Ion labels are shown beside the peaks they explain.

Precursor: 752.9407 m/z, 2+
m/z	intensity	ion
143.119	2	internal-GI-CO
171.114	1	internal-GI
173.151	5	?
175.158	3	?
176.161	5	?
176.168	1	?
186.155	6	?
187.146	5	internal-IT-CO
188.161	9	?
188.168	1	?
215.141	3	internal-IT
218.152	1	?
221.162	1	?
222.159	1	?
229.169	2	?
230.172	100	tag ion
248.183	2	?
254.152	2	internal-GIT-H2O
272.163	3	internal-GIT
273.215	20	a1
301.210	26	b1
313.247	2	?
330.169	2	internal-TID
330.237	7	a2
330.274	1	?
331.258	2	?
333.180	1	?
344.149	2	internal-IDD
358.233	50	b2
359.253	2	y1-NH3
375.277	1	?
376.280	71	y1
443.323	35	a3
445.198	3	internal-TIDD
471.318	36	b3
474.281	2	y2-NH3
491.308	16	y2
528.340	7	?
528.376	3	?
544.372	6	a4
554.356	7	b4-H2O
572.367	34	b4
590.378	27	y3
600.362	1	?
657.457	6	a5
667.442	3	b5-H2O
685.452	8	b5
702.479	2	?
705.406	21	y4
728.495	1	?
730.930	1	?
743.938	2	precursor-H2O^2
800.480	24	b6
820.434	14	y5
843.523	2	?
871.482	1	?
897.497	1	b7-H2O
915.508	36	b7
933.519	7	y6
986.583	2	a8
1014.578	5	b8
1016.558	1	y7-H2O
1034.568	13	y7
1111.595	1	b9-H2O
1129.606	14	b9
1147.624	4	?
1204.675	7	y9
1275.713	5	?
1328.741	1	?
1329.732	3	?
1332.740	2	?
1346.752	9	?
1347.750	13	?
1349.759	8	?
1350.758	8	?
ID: [TMT6plex]-AGITIDDVDK[TMT6plex]
Confidence: 0.99
Mods: a TMT 6/10/11-plex tag on the N-terminus and a TMT 6/10/11-plex tag on K10
Elemental formula: C60[13C]8H115N13[15N]2O22
Monoisotopic mass: 1503.8550 Da
Matched intensity: 84%
Bond coverage: 9 of 9
Species: Desulfitobacterium hafniense

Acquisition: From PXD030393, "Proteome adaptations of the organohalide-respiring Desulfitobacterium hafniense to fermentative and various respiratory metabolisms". Organism: Desulfitobacterium hafniense DCB-2. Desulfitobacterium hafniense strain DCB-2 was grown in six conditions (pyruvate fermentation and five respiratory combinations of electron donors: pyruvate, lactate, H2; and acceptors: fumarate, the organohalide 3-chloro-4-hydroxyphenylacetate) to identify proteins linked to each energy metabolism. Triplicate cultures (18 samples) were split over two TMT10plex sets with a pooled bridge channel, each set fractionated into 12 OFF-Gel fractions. Conditions of this sample: strain: DCB-2; material: cells; extract: OFF-Gel peptide fraction; fraction: 01. Proteins were proteolysed with trypsin. Which instrument and fragmentation? Orbitrap Fusion Lumos and HCD.